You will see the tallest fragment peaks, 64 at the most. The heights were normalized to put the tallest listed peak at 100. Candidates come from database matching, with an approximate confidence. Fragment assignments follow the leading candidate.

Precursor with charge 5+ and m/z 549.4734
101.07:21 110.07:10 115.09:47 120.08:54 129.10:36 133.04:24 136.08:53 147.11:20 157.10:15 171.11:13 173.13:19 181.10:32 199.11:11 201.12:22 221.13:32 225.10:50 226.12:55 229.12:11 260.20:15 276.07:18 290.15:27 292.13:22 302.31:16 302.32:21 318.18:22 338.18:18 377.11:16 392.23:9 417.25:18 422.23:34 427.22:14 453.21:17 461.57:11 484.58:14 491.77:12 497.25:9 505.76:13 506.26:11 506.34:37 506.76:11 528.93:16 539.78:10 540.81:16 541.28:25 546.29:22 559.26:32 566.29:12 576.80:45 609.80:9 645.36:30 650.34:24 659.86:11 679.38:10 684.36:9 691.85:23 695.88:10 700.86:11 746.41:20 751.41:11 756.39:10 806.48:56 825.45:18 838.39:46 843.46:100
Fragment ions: 147.11: y1 +K, 318.18: y3 +NG, 417.25: y4 +V, 546.29: y5 +E, 645.36: y6 +V, 746.41: y7 +T, 843.46: y8 +P, 422.23: y8++, 225.10: b2 +SH, 338.18: b3 +I, 453.21: b4 +D, 566.29: b5 +I, 679.38: b6 +I, 505.76: b9++ +HGH, 541.28: b10++ +A, 576.80: b11++ +A, 650.34: b12++ +F, 700.86: b13++ +T, 838.39: b15++ +C(+57.02)D, 559.26: b15+++, 129.10: y1-H2O, 825.45: y8-H2O, 691.85: b13-H2O++, 171.11: internal-PT-CO, 173.13: internal-TV-CO, 181.10: internal-PT-H2O, 199.11: internal-PT, 201.12: internal-TV, 226.12: internal-PQ, 229.12: internal-ID, 276.07: internal-C(+57.02)D, 290.15: internal-AAF, 377.11: internal-TC(+57.02)D, 427.22: internal-PTVE, 101.07: imm. Q, 110.07: imm. H, 120.08: imm. F, 133.04: imm. C(cam)
First choice: SHIDIIHGHAAFTC(+57.02)DPQPTVEVNGK [99%]
Elemental formula: C119H183N35O38S; Calculated mass: 2742.3184 Da; Error: +4.4 ppm; Matched intensity: 67%; Bonds covered: 18 of 24; Observed mass: 2742.331 Da; Order not fixed by the main ion series: S1-H2, H7-H9, C14-D15, P16-Q17, N23-G24

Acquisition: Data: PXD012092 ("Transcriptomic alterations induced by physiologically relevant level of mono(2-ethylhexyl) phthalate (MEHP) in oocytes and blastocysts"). Sample from Bos taurus. Experimental condition: material: in vitro matured oocytes (pool of 200). Digestion: trypsin. The spectra were recorded on Q Exactive.